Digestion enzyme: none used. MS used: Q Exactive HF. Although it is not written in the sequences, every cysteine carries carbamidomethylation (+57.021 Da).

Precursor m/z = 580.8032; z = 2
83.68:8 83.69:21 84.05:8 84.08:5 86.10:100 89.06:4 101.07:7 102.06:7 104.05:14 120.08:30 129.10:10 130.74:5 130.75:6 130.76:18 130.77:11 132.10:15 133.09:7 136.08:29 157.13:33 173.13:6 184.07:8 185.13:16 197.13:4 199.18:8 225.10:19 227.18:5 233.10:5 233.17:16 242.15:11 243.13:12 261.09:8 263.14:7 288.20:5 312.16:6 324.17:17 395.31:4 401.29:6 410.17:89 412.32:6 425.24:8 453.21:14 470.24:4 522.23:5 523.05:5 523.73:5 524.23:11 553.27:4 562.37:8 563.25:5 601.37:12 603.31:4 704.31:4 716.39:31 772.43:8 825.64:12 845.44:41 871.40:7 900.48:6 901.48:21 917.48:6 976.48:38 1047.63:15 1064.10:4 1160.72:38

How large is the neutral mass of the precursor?
It comes to 1159.592 Da, via (m/z − 1.00728) × 2.

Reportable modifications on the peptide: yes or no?
No, none.

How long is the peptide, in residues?
10 residues in total.

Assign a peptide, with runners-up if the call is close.
ALMEDAEIRL, very strong, 99%

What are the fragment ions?
84.05 = imm(E-H2O), 86.10 = imm(L/I), 102.06 = imm(E), 104.05 = imm(M), 132.10 = y1, 157.13 = a2, 185.13 = b2, 288.20 = y2, 401.29 = y3, 601.37 = y5, 716.39 = y6, 845.44 = y7, 976.48 = y8

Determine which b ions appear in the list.
b2.